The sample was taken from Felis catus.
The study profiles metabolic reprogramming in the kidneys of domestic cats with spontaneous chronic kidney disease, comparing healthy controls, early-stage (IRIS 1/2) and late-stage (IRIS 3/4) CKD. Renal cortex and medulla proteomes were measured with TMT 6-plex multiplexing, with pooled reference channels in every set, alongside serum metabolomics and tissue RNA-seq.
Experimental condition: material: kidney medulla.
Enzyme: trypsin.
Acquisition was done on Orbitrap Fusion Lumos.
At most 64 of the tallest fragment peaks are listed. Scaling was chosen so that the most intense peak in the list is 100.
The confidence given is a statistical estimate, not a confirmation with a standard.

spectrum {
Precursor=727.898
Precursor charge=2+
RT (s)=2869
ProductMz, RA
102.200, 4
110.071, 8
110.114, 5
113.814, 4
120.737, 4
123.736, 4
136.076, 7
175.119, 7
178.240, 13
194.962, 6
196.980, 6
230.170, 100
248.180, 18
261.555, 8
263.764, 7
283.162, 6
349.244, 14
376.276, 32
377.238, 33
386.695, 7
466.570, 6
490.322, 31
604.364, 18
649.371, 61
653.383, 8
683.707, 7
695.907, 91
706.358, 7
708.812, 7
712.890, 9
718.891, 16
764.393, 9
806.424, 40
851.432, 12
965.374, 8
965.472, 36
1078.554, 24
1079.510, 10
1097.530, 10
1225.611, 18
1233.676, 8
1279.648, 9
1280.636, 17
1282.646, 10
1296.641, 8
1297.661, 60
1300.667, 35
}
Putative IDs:
1. (+229.16)-FLNSDGSEK(+229.16), almost certain
Modified residues: a TMT 6/10/11-plex tag on the N-terminus and a TMT 6/10/11-plex tag on K9
Explained intensity: 50%
Organism: Felis catus
Neutral mass: 1453.781 Da
Explained peaks: intact tag (230.170), a1+ (349.244), y1+ (376.276), b1+ (377.238), b2+ (490.322), b3+ (604.364), y4+ (649.371), prec-H2O++ (718.891), y5+ (764.393), b5+ (806.424), y6+ (851.432), y7+ (965.472), y8+ (1078.554), b8+ (1079.510)